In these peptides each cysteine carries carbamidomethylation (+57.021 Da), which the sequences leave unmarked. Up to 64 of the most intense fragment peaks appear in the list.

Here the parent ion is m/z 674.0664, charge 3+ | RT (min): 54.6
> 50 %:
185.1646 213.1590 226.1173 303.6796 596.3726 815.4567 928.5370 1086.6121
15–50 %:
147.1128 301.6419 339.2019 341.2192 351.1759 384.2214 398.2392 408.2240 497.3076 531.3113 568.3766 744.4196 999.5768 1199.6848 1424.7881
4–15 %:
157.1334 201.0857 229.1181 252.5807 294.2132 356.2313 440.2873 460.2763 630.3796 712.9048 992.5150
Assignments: 147.11 -> y1, 460.28 -> y4, 531.31 -> y5, 630.38 -> y6, 744.42 -> y7, 815.46 -> y8, 928.54 -> y9, 999.58 -> y10, 1086.61 -> y11, 1199.68 -> y12, 1424.79 -> y14, 712.90 -> y14 2+, 213.16 -> b2, 341.22 -> b4, 440.29 -> b5, 497.31 -> b6, 596.37 -> b7, 185.16 -> a2, 568.38 -> a7, 201.09 -> int. AE, 226.12 -> int. PQ, 339.20 -> int. PQI, 398.24 -> int. IANV
Hits: {"IVAGVGVPQISAIANVAEALK": "99%"}
PTMs: none | Molecular formula: C91H158N24O27 | Mass error: +2.2 ppm | Protein match: Inosine-5'-monophosphate dehydrogenase (guaB, A0AA88Z1P6) | Residues: 307-327 | Measured neutral mass: 2019.177 Da | Order not fixed by the main ion series: I1-V2, A3-G4, P8-Q9, E18-L20

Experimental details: The sample material stems from Burkholderia sp. H5.7(2011). Experimental condition: strain: SRS-46; genome: SAMN08567954; material: cells; treatment: uranyl nitrate; dose: 1000 µM uranium; time: 1 day; medium: 4 M medium with 0.04% yeast extract. The digesting enzyme was trypsin. Data acquired on Q Exactive.